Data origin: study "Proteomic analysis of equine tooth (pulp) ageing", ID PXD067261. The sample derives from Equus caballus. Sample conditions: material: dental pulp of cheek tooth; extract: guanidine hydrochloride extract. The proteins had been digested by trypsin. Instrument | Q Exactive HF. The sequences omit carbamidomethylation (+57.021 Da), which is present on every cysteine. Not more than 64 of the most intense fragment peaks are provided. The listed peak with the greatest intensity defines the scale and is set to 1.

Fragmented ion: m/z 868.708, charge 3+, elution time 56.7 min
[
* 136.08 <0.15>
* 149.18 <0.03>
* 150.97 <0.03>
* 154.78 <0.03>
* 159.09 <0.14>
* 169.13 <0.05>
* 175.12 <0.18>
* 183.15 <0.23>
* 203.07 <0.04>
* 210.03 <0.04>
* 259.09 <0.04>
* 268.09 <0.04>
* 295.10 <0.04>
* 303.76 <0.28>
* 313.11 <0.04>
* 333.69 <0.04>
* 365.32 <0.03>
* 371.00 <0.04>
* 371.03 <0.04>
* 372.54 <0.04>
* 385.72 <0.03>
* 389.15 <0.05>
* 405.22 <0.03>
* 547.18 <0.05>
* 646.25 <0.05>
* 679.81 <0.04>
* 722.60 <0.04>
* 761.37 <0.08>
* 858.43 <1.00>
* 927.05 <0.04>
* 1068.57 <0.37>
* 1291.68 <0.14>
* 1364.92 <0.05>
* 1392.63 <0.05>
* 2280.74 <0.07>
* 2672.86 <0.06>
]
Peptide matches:
* AADCEVEEWDSDEPIPSQELER | very likely, 90%
Modifications: only the fixed ones
Chemical formula: C108H162N28O45S
Calculated mass: 2603.0970 Da
Share of listed intensity explained: 54%
Cleavages seen: 6 of 21
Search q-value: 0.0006
Source protein: Glyoxylate reductase/hydroxypyruvate reductase (GRHPR, A0A3Q2GSF0)
Species: Equus caballus
Observed mass: 2603.102 Da
Order taken from the database: A1-E5, E7-E13, P14-I15, S17-E21
Assigned peaks:
[
* 136.08 <0.15> = unassigned
* 149.18 <0.03> = unassigned
* 150.97 <0.03> = unassigned
* 154.78 <0.03> = unassigned
* 159.09 <0.14> = imm. W
* 169.13 <0.05> = unassigned
* 175.12 <0.18> = y1
* 183.15 <0.23> = unassigned
* 203.07 <0.04> = int. DS
* 210.03 <0.04> = unassigned
* 259.09 <0.04> = int. EE
* 268.09 <0.04> = unassigned
* 295.10 <0.04> = unassigned
* 303.76 <0.28> = unassigned
* 313.11 <0.04> = unassigned
* 333.69 <0.04> = unassigned
* 365.32 <0.03> = unassigned
* 371.00 <0.04> = unassigned
* 371.03 <0.04> = unassigned
* 372.54 <0.04> = unassigned
* 385.72 <0.03> = unassigned
* 389.15 <0.05> = int. CEV
* 405.22 <0.03> = unassigned
* 547.18 <0.05> = b5
* 646.25 <0.05> = b6
* 679.81 <0.04> = unassigned
* 722.60 <0.04> = unassigned
* 761.37 <0.08> = y6
* 858.43 <1.00> = y7
* 927.05 <0.04> = unassigned
* 1068.57 <0.37> = y9
* 1291.68 <0.14> = unassigned
* 1364.92 <0.05> = unassigned
* 1392.63 <0.05> = unassigned
* 2280.74 <0.07> = unassigned
* 2672.86 <0.06> = unassigned
]